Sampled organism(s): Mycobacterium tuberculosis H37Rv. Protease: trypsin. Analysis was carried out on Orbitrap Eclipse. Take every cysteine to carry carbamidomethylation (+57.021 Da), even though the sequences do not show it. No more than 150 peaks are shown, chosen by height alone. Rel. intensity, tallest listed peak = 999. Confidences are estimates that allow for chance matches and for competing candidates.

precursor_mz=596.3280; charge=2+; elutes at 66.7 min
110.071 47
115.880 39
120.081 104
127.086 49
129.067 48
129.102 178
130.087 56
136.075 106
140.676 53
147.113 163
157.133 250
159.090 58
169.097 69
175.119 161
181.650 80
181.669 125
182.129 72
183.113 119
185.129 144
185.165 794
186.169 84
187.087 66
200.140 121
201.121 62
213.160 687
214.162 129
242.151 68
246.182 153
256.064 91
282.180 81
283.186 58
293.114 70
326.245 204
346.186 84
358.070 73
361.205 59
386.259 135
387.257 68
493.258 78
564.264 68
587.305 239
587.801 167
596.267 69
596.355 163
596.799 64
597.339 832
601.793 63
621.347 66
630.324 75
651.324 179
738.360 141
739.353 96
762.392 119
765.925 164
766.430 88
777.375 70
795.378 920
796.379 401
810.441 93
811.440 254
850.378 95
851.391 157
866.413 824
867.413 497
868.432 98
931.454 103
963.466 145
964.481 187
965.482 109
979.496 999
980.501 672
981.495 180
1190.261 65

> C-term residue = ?
R, that is, arginine.

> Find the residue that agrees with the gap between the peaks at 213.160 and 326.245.
The gap comes to 113.085. The residue that fits is leucine or isoleucine (L/I), residue mass 113.084.

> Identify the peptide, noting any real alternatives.
IVLAGSSAFGNR, 99%

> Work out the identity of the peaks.
175.119 [y1], 346.186 [y3], 493.258 [y4], 651.324 [y6], 738.360 [y7], 795.378 [y8], 866.413 [y9], 979.496 [y10], 213.160 [b2], 326.245 [b3], 777.375 [y8-H2O], 185.165 [a2], 129.067 [int AG], 157.133 [int LA-CO], 185.129 [int LA], 242.151 [int LAG], 120.081 [immonium F], 186.169 [a2 iso1], 214.162 [b2 iso1], 796.379 [y8 iso1], 867.413 [y9 iso1], 980.501 [y10 iso1], 981.495 [y10 iso2]

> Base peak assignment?
m/z 979.496 is identified as y10, representing the last 10 residues (LAGSSAFGNR), charge 1+.

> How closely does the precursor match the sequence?
Taking 596.3277 as the calculated m/z, the error equals +0.6 ppm.

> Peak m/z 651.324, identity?
The annotation at m/z 651.324 is y6, which stands for the last 6 residues (SAFGNR), charge 1+.